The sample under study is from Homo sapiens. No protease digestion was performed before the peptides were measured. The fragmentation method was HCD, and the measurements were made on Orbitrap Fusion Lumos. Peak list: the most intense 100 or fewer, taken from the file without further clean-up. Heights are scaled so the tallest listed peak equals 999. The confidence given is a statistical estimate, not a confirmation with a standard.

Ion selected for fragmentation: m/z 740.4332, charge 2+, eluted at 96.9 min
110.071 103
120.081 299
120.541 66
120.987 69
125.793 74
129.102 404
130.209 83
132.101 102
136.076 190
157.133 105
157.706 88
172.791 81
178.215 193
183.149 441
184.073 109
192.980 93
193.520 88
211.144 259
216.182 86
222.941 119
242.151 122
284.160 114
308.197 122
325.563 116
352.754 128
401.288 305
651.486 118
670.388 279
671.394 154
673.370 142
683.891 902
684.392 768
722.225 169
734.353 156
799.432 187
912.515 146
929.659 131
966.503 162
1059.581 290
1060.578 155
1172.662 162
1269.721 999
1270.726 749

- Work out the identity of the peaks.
  132.10 y1 +L | 401.29 y3 +LR | 670.39 y6 +PGD | 799.43 y7 +E | 912.52 y8 +L | 1059.58 y9 +F | 1172.66 y10 +L | 1269.72 y11 +P | 683.89 y12++ +P | 211.14 b2 +LP | 308.20 b3 +P | 183.15 a2 | 120.08 Imm-F | 671.39 y6 M+1 | 684.39 y12++ M+1 | 1060.58 y9 M+1 | 1270.73 y11 M+1

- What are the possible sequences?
  LPPLFLEPGDLRL, probability 99%

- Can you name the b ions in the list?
  b2 and b3.

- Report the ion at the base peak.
  m/z 1269.721 is labelled y11, which refers to the last 11 residues (PLFLEPGDLRL), charge 1+.

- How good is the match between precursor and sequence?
  The calculated value is m/z 740.4321, and the resulting error is +1.4 ppm.